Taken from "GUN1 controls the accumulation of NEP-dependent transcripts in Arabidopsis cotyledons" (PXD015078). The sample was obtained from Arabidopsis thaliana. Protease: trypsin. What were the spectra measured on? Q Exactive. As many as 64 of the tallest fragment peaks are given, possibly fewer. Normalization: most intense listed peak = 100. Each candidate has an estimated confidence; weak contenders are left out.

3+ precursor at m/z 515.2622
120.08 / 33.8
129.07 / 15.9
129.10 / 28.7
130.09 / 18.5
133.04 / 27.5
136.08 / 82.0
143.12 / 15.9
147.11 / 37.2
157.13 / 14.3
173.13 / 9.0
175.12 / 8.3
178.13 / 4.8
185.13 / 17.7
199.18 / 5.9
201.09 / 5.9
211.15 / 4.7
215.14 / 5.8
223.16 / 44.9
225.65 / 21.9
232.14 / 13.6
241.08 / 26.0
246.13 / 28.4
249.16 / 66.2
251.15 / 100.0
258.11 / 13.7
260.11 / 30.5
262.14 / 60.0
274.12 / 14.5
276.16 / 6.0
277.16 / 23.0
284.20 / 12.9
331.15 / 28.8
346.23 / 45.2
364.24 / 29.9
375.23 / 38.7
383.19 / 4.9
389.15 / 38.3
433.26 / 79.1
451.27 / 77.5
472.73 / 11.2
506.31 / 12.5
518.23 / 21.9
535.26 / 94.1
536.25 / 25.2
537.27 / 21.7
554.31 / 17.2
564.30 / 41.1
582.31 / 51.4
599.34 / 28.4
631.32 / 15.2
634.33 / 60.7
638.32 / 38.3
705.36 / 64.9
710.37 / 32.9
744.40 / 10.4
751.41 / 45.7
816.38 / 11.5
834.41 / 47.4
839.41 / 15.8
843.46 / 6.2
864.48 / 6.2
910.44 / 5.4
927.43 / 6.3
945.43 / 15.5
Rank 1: HLLSMQEAVC(cam)IDK
Confidence: 99%
Modified residues: carbamidomethylation on C10 | Formula: C65H110N18O21S2 | Calculated monoisotopic mass: 1542.7534 Da | Precursor mass error: +7.3 ppm | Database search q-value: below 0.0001 | Order taken from the database: H1-L2
Annotated peaks: y1-H2O (129.10), y1-NH3 (130.09), C(cam) immonium (133.04), y1 (147.11), internal EA (201.09), a2 (223.16), internal C(cam)I-CO (246.13), b2 (251.15), internal QE (258.11), internal MQ (260.11), y2 (262.14), internal C(cam)I (274.12), internal AVC(cam) (331.15), b3-H2O (346.23), b3 (364.24), y3 (375.23), internal MQE (389.15), b4-H2O (433.26), b4 (451.27), y8-H2O 2+ (472.73), y4-NH3 (518.23), y4 (535.26), a5 (554.31), b5-H2O (564.30), b5 (582.31), y5 (634.33), y11-H2O 2+ (638.32), y6 (705.36), b6 (710.37), y7 (834.41), b7 (839.41), y8-NH3 (945.43)